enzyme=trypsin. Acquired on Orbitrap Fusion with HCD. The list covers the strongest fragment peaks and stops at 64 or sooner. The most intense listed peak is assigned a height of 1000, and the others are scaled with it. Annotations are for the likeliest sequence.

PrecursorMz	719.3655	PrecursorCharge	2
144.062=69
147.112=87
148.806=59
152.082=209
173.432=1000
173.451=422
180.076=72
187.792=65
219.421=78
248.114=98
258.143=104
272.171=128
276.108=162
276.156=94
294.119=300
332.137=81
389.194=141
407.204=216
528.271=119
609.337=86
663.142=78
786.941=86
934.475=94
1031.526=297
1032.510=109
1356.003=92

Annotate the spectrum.
y1 +K: 147.112
y2 +E: 276.156
y9: 1031.526
b1 +[+42.0106]-H: 180.076
b2 +N: 294.119
b3 +I: 407.204
y2-H2O: 258.143
b2-H2O: 276.108
b3-H2O: 389.194
a1: 152.082

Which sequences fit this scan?
[+42.0106]-HNIPTITDVEEK, 85%